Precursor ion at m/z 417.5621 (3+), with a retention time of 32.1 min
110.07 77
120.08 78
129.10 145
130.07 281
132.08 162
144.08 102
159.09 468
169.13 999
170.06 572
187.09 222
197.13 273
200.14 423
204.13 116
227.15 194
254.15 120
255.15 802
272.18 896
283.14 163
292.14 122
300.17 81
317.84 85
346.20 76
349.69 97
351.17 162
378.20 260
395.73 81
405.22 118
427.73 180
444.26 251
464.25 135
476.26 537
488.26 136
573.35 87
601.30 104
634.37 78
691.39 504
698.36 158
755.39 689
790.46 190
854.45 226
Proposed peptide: WLPVGPHIM[+15.9949]GK
Estimated confidence: almost certain
Modified residues: oxidation on M9 | Formula: C59H91N15O13S | Precursor error: +0.3 ppm | Share of listed intensity explained: 69% | Backbone bonds with an ion: 7 of 10 | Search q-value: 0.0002 | Precursor neutral mass: 1249.664 Da | Order not fixed by the main ion series: W1-L2, P6-H7, G10-K11
Interpreted peaks:
y2	204.13
y3	351.17
y4	464.25
y6	698.36
y6++	349.69
y7	755.39
y7++	378.20
y8	854.45
y8++	427.73
y9++	476.26
y9+++	317.84
b2	300.17
y1-H2O	129.10
y6-CH4SO	634.37
y7-CH4SO	691.39
y7-CH4SO++	346.20
y8-CH4SO	790.46
y8-CH4SO++	395.73
y9-CH4SO++	444.26
a2	272.18
int. PV-CO	169.13
int. PV	197.13
int. PVG	254.15
int. GPH	292.14
int. GPHI	405.22
int. PVGPH	488.26
imm. H	110.07
imm. W	159.09

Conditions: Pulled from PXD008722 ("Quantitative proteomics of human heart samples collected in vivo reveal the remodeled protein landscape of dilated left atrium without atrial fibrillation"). The sample analysed here came from Homo sapiens. Cleavage enzyme: trypsin. The mass spectrometer used was Q Exactive, with HCD as the fragmentation method.